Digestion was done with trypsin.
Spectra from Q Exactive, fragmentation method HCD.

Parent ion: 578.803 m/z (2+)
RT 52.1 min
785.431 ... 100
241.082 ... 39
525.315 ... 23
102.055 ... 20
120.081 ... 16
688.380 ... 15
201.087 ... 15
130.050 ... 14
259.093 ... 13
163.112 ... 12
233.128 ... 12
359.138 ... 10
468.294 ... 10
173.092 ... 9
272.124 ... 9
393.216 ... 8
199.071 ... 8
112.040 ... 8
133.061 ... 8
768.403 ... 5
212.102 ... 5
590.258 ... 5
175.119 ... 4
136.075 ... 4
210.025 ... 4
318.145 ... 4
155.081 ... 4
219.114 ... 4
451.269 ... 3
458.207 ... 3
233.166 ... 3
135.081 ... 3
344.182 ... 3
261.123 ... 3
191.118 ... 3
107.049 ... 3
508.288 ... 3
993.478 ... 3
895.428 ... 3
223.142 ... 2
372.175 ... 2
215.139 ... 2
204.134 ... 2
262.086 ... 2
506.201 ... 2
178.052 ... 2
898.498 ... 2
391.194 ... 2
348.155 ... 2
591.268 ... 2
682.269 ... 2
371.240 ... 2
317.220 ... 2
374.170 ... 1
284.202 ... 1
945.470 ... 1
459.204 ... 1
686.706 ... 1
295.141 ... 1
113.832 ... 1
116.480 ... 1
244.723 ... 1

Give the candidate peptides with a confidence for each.
[+42.0106]-SELPYGPPVR
Match confidence: firm, 99%

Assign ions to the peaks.
a(1) at 102.055, b(1) at 130.050, Y immonium at 136.075, int GP at 155.081, y(1) at 175.119, int PY-CO at 233.128, b(2)-H2O at 241.082, b(2) at 259.093, int PY at 261.123, int PYG at 318.145, a(3) at 344.182, y(3) at 371.240, b(3) at 372.175, y(7)++ at 393.216, y(4)-NH3 at 451.269, y(4) at 468.294, y(5)-NH3 at 508.288, y(5) at 525.315, y(6) at 688.380, y(7)-NH3 at 768.403, y(7) at 785.431

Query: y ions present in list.
y1, y3, y4, y5, y6 and y7.

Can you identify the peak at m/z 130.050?
At m/z 130.050 the ion is b(1), which denotes the first residue (S), charge 1+.

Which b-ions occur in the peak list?
b1, b2 and b3.